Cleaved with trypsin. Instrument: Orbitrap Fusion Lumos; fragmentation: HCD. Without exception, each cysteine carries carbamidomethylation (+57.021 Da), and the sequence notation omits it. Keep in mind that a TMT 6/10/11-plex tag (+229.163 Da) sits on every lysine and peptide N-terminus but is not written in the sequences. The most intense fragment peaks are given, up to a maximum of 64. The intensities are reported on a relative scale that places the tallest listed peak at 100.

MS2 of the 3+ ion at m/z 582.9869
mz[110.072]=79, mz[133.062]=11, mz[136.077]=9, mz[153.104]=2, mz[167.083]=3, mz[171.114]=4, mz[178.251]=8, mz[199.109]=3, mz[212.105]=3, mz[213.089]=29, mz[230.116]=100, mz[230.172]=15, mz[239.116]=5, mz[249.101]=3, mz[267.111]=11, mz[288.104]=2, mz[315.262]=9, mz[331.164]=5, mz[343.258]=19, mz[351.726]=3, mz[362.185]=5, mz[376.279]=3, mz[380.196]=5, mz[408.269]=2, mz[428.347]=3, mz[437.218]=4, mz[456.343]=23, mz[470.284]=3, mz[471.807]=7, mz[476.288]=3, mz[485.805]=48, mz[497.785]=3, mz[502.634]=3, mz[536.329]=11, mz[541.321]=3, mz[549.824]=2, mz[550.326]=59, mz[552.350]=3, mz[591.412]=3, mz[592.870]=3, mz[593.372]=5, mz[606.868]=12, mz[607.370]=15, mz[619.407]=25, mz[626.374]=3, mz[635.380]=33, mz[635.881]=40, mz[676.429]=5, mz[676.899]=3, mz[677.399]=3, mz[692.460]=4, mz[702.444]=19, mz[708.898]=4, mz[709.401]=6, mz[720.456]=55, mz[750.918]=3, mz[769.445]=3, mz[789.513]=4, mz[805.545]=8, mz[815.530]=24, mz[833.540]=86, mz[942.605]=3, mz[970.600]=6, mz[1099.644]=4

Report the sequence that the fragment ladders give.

Neutral mass 1745.939 Da (precursor m/z 582.9869, 3+).

Beginning at water plus a proton (19.018), read the y ions from the C-terminus:
y1 133.062: +114.044 = N
y2 230.116: +97.054 = P
y3 331.164: +101.048 = T
Remaining mass between the last y ion and MH+: 1415.78 = a gap (residues unknown)

b series, N-terminal end first, starting from the mass of a proton (1.007):
b1 343.258: +342.251 = L/I with the terminal +229.16
b2 456.343: +113.085 = L/I
b3 619.407: +163.064 = Y
b4 720.456: +101.049 = T
b5 833.540: +113.084 = L/I
b6 970.600: +137.060 = H
b7 1099.644: +129.044 = E

Across the two ladders, b 1099.644 to the complement of y 331.164: 317.15 = a gap (residues unknown)

Putting the steps together: LLYTLHE[gap 317.15]TPN. This is not a full sequence. Mass does not tell L from I, so L stands for either.

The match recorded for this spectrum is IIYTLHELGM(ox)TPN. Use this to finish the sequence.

317.15 = LGM(ox) (calculated 317.141)
Total: 1745.922 Da calculated, 1745.939 Da from the precursor.

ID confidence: 99%
Marked peaks:
133.062: y_1
230.116: y_2
331.164: y_3
343.258: b_1
456.343: b_2
619.407: b_3
720.456: b_4
833.540: b_5
970.600: b_6
485.805: b_6++
1099.644: b_7
550.326: b_7++
606.868: b_8++
635.380: b_9++
708.898: b_10++
212.105: y_2-H2O
213.089: y_2-NH3
702.444: b_4-H2O
815.530: b_5-H2O
541.321: b_7-H2O++
626.374: b_9-H2O++
315.262: a_1
428.347: a_2
591.412: a_3
692.460: a_4
805.545: a_5
942.605: a_6
171.114: internal LG
199.109: internal TP
239.116: internal HE-CO
249.101: internal HE-H2O
267.111: internal HE
362.185: internal LHE-H2O
380.196: internal LHE
437.218: internal HELG
110.072: immonium H
136.077: immonium Y
230.172: cleaved tag
607.370: b_8++ isotope
635.881: b_9++ isotope
709.401: b_10++ isotope